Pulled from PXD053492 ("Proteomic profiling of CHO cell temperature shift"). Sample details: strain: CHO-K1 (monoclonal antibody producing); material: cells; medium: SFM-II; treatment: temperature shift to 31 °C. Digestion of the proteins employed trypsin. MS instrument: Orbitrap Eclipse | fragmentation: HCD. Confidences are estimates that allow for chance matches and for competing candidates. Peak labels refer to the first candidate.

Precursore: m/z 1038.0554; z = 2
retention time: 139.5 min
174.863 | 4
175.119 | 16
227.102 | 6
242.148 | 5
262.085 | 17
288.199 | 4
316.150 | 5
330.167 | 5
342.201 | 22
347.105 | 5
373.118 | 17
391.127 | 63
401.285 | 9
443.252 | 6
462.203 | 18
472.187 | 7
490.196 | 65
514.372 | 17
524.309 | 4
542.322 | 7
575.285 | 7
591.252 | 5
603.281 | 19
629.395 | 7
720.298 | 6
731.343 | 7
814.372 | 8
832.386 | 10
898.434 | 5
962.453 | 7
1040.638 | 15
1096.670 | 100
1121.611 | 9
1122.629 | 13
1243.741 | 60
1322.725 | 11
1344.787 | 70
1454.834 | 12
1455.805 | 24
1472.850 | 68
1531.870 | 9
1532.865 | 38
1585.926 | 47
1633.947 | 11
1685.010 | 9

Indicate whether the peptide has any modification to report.
Yep: carbamidomethylation on C1.

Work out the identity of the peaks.
175.119 y1+ | 288.199 y2+ | 401.285 y3+ | 514.372 y4+ | 629.395 y5+ | 1096.670 y10+ | 1243.741 y11+ | 1344.787 y12+ | 1472.850 y13+ | 1585.926 y14+ | 1685.010 y15+ | 262.085 b2+ | 391.127 b3+ | 490.196 b4+ | 603.281 b5+ | 731.343 b6+ | 832.386 b7+ | 1454.834 y13-H2O+ | 1455.805 y13-NH3+ | 373.118 b3-H2O+ | 472.187 b4-H2O+ | 814.372 b7-H2O+ | 462.203 a4+ | 575.285 a5+ | 242.148 internal-IQ | 330.167 internal-TEV | 342.201 internal-EVI | 443.252 internal-TEVI

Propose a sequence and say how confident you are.
C[+57.0215]TEVIQTFGPSLLDILLR
Chance of being right: 99%
Also possible: none in contention